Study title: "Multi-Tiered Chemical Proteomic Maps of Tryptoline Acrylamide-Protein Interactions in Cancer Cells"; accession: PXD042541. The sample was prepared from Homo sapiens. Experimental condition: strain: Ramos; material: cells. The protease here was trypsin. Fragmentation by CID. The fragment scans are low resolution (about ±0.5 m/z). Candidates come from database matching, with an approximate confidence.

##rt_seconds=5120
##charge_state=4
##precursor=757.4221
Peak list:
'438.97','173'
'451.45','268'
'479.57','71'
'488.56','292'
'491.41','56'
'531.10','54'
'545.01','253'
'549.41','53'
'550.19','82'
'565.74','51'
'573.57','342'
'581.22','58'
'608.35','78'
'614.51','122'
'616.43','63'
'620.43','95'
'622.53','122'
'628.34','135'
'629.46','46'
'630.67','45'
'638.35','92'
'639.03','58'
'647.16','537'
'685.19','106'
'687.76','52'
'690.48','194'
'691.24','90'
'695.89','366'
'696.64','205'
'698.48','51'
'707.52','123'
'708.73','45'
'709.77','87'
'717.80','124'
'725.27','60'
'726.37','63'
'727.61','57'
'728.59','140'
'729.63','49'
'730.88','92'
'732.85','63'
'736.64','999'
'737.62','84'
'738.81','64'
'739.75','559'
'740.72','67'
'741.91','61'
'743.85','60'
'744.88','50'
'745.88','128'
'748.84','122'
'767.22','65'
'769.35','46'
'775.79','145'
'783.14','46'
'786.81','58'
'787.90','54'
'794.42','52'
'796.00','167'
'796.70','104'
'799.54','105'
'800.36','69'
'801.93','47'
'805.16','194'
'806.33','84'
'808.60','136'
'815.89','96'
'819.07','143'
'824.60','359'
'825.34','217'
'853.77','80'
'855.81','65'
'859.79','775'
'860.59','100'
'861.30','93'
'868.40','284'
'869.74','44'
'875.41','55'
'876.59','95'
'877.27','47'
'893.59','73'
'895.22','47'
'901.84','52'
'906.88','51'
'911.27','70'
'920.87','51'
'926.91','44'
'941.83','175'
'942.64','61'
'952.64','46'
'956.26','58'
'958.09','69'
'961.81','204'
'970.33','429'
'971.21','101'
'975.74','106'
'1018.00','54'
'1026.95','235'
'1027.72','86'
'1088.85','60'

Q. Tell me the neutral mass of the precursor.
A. The neutral mass is 3025.659 Da, from (m/z − 1.00728) × 4.

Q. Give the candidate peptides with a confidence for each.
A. (+304.21)-SVEQQVIGFSGLSDDK(+304.21)NYK(+304.21)
Est. probability: 0.99

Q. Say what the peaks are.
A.
451.45: y1
491.41: b2
614.51: y2
620.43: b3
647.16: b9^2 or y12^3
690.48: b10^2
695.89: y6^2
728.59: y3
729.63: y3 13C
739.75: y7^2
819.07: b13^2
824.60: y9^2
876.59: b14^2 or b5
941.83: y11^2
970.33: y12^2
975.74: b6
1026.95: y13^2

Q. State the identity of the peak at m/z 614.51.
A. The peak at m/z 614.51 is assigned to y2, which represents the last 2 residues (YK), charge 1+.

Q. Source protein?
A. BAG family molecular chaperone regulator 5 (BAG5, Q9UL15), residues 22 to 40.

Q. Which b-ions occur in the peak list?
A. b2, b3, b6, b10 and b13.

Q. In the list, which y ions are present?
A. y1, y2, y3, y6, y7, y9, y11, y12 and y13.